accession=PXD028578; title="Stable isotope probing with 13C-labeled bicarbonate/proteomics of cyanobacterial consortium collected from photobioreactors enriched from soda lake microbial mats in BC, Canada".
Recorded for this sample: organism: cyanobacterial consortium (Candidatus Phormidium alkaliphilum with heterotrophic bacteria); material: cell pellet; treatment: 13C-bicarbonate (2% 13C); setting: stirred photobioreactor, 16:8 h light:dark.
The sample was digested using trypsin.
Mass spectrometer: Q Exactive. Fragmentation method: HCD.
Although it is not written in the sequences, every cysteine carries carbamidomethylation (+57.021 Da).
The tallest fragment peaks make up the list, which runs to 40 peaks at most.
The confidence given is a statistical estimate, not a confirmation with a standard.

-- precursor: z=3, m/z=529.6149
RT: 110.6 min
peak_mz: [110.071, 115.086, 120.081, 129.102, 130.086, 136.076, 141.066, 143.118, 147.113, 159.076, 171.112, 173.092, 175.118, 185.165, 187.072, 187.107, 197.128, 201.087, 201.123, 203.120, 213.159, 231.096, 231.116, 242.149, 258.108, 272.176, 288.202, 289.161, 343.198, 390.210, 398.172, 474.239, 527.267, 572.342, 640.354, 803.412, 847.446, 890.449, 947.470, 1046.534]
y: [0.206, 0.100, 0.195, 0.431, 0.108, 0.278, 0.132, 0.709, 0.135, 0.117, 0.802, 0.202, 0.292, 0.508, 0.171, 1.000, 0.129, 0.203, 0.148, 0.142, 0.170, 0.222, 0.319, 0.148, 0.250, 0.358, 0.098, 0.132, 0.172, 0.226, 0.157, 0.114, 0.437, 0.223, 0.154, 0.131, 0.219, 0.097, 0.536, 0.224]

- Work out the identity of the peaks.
  175.12 y_1
289.16 y_3
390.21 y_4
527.27 y_5
803.41 y_7
890.45 y_8
474.24 y_9^2
1046.53 y_10
171.11 b_2
242.15 b_3
947.47 b_10
143.12 a_2
141.07 TG-18 internal
159.08 TG internal
173.09 AE-28 internal
185.17 LV-28 internal
187.07 EG internal
201.09 AE internal
213.16 LV internal
258.11 AEG internal
110.07 immonium H
136.08 immonium Y

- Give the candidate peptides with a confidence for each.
  VAAEGLVGSYIHTGGR (near certain)